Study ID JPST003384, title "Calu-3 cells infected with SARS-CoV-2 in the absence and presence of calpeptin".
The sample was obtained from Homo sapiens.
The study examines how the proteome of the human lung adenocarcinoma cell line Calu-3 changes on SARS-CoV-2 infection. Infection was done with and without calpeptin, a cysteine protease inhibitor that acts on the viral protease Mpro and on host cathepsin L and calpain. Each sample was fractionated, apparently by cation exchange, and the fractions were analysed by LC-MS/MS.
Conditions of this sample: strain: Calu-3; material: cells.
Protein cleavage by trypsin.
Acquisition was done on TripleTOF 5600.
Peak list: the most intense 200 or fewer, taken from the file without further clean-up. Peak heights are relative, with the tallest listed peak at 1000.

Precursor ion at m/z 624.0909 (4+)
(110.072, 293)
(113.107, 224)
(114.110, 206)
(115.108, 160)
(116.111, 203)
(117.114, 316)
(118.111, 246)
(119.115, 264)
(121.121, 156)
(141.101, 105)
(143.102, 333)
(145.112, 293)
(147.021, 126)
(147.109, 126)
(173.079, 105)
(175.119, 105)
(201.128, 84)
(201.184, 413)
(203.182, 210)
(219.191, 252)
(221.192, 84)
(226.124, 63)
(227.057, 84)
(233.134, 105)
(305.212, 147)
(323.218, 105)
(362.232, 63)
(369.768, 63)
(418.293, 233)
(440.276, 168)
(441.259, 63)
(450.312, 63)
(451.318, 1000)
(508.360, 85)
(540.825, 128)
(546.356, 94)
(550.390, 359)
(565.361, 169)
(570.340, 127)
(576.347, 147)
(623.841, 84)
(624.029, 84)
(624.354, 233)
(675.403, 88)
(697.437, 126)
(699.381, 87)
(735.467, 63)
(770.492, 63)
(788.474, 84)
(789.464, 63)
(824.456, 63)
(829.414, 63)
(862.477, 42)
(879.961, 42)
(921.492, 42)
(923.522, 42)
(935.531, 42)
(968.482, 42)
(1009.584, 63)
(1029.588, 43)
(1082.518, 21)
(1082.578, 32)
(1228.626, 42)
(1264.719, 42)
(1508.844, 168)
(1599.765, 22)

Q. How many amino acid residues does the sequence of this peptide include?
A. It has 14 residues.

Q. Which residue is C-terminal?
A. Lysine, symbol K.

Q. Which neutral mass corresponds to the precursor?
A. Computed: 2492.334 Da. Method: (m/z − 1.00728) × 4.

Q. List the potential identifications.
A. [iTRAQ8plex]-K[iTRAQ8plex]LDDAIEDC[Methylthio]TNAVK[iTRAQ8plex] [0.99]

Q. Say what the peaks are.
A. 451.318 y1, 550.390 y2, 117.114 reporter ion, 119.115 reporter ion, 118.111 reporter ion, 113.107 reporter ion, 114.110 reporter ion, 116.111 reporter ion, 1508.844 b8, 115.108 reporter ion, 121.121 reporter ion, 305.212 intact tag, 576.347 b5²⁺, 540.825 b4²⁺, 735.467 y4, 829.414 b9²⁺, 879.961 b10²⁺, 968.482 y6-NH3, 1082.518 y7-H2O

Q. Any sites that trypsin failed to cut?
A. The sequence shows 1: after K1.

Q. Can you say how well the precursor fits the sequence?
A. That is an error of -1.5 ppm, since the calculated m/z is 624.0918.

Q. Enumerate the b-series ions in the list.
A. b4, b5, b8, b9 and b10.

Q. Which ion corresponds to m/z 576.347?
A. m/z 576.347 is labelled b5²⁺, which refers to the first 5 residues (KLDDA), charge 2+.